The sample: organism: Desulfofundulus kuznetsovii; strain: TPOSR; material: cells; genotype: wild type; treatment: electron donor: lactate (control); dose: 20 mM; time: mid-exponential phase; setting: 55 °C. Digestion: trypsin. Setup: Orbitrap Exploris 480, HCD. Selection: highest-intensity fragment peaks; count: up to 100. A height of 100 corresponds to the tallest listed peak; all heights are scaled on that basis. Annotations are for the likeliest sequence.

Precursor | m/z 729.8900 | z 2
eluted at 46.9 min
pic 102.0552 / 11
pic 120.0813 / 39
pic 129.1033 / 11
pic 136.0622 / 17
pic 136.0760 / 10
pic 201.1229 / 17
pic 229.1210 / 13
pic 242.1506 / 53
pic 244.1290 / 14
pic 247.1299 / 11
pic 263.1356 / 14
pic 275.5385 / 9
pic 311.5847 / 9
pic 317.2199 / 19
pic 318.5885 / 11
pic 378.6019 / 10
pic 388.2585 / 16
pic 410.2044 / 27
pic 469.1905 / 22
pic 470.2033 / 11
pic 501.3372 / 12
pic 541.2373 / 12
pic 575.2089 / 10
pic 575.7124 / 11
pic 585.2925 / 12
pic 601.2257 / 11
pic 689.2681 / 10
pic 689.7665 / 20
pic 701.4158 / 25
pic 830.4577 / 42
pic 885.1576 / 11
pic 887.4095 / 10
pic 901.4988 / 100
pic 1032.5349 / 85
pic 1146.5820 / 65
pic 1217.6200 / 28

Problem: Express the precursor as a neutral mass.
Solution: 1457.765 Da; that is (m/z − 1.00728) times 2.

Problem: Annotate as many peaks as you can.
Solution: 317.2199: y3; 388.2585: y4; 501.3372: y5; 701.4158: y7; 830.4577: y8; 901.4988: y9; 1032.5349: y10; 1146.5820: y11; 1217.6200: y12; 242.1506: b3; 887.4095: b9; 129.1033: y1-H2O; 410.2044: b5-NH3; 541.2373: b6-NH3; 102.0552: immonium E

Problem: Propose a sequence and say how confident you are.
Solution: AGLANMAEEALAGLK (99%)

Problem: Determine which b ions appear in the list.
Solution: b3 and b9.